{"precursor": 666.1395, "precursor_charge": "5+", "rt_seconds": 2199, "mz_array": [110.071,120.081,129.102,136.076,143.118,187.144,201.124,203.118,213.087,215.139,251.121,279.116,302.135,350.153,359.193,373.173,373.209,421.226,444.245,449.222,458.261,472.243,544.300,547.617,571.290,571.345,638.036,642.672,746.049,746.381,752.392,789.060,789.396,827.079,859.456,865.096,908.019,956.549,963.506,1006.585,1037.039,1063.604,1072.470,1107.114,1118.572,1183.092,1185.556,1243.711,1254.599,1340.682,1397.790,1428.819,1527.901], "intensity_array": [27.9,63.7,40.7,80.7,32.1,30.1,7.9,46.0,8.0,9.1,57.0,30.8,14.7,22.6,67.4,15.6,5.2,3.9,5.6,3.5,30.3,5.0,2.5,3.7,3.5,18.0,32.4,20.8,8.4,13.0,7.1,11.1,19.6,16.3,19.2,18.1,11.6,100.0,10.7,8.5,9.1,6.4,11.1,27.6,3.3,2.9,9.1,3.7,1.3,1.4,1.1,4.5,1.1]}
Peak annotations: 110.071 [immonium H] | 120.081 [immonium F] | 129.102 [y1-H2O] | 136.076 [immonium Y] | 187.144 [a2] | 213.087 [internal PD] | 215.139 [b2] | 359.193 [y3] | 458.261 [y4] | 571.345 [y5] | 642.672 [b17(3+)] | 746.049 [b19(3+)] | 746.381 [b19(3+) iso1] | 789.060 [b20(3+)] | 789.396 [b20(3+) iso1] | 827.079 [b21(3+)] | 859.456 [b15(2+)] | 865.096 [b22(3+)] | 963.506 [b17(2+)] | 1037.039 [b18(2+)] | 1118.572 [b19(2+)] | 1183.092 [b20(2+)] | 1254.599 [y10]
Best match: TLMGGRSERNEFLLLHAFYENNYIVPDK
Confidence: 0.90
Alternatives: none in contention
Monoisotopic mass: 3325.6554 Da
Precursor error: +1.7 ppm
Backbone bonds with an ion: 11 of 27
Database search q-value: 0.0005
From protein: DNA polymerase alpha catalytic subunit (POLA1, P09884)
Position in protein: 779-806
Measured neutral mass: 3325.661 Da

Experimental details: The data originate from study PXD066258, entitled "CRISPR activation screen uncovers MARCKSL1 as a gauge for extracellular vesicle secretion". The sample under study is from Homo sapiens. Digest: trypsin. Fragmentation technique: HCD.